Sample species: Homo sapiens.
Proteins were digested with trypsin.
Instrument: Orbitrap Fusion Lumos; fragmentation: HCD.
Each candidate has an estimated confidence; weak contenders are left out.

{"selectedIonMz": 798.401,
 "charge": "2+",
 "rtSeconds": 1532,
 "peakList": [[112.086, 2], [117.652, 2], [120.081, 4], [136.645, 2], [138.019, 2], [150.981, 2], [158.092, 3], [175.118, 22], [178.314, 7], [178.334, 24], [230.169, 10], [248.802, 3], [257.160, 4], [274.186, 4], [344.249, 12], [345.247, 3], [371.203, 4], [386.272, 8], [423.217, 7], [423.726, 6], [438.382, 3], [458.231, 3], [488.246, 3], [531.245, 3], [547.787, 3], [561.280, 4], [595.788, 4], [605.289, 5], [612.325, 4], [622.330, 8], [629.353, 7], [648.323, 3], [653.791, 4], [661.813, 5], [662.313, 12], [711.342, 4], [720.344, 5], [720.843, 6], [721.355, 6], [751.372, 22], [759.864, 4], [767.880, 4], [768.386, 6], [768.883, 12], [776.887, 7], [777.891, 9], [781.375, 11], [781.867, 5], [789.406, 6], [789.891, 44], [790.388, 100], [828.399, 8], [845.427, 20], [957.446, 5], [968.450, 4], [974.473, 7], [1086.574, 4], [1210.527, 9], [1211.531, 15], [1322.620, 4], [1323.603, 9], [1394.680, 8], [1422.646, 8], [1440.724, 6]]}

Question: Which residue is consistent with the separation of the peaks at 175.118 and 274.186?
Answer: They sit 99.068 apart, and that matches valine (V) (residue mass 99.068).

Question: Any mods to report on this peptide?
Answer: Yes, report a TMT 6/10/11-plex tag on the N-terminus.

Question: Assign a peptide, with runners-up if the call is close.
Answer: [TMT6plex]-RGGETDEFSNVR
Chance of being right: 99%

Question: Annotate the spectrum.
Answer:
R-NH3 immonium 112.086
F immonium 120.081
y1-NH3 158.092
y1 175.118
tag ion 230.169
y2-NH3 257.160
y2 274.186
y3-NH3 371.203
b1 386.272
b6^2 423.217
y4-NH3 458.231
b8^2 561.280
b9-H2O^2 595.788
b4-NH3 612.325
y5 622.330
b4 629.353
b10^2 661.813
b11^2 711.342
y6 751.372
precursor-H2O^2 789.406
precursor-NH3^2 789.891
b6-NH3 828.399
b6 845.427
b7-NH3 957.446
b7 974.473
y11 1210.527
b10 1322.620

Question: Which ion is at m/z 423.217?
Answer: The signal at m/z 423.217 is annotated b6^2: the first 6 residues (RGGETD), charge 2+.

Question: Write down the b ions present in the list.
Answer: b1, b4, b6, b7, b8, b10 and b11.